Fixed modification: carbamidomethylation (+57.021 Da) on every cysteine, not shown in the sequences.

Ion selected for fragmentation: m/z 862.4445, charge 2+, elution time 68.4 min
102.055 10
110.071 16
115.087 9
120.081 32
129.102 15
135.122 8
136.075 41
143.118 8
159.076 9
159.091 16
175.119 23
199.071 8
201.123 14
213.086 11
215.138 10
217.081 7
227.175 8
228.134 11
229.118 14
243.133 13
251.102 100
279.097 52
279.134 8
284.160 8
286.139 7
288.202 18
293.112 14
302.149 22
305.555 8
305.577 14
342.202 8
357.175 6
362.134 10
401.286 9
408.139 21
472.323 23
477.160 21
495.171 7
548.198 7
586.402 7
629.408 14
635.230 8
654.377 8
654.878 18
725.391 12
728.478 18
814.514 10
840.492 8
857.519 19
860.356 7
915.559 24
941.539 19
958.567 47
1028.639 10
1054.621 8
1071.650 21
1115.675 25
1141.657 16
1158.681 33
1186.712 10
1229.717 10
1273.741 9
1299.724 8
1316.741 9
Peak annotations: 251.10: a(2), 279.10: b(2), 958.57: y(8), 136.08: immonium Y, 1158.68: y(10), 175.12: y(1), 472.32: y(4), 477.16: b(4)-H2O, 1071.65: y(9), 408.14: b(3), 941.54: y(8)-NH3, 857.52: y(7), 288.20: y(2), 728.48: y(6), 1141.66: y(10)-NH3, 201.12: int(SL), 229.12: int(EV), 293.11: int(YE), 629.41: y(5), 215.14: int(LT), 102.06: immonium E, 1229.72: y(11), 401.29: y(3), 1316.74: y(12), 159.08: int(SA), 199.07: int(ES-H2O), 1054.62: y(9)-NH3, 1299.72: y(12)-NH3, 840.49: y(7)-NH3, 635.23: b(6)-H2O, 227.18: int(LL), 548.20: b(5)-H2O, 217.08: int(ES), 495.17: b(4)
Assignment: DYESASLTEVR[Deamidated]ALLR
How sure: highly likely
PTMs: citrullination on R11 | Theoretical neutral mass: 1722.8788 Da | Mass error: -2.5 ppm | Matched intensity: 64% | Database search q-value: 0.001 | Protein match: Alpha-actinin-2 (Actn2, Q9JI91) | Taxon: Mus musculus

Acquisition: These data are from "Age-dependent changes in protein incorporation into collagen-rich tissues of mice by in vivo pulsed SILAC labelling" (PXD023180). The specimen is from Mus musculus. Male mice were fed a heavy-lysine SILAC diet for 3-week pulses at different ages (weaning to 7 weeks, with or without a 3-week light chase; 12–15 weeks; 42–45 weeks). The study measured new protein incorporation into cartilage, bone, skin and plasma to follow proteome turnover during skeletal growth and ageing. Recorded for this sample: treatment: pulsed SILAC heavy lysine diet. Protein digestion was performed with trypsin. The experiment used HCD for fragmentation.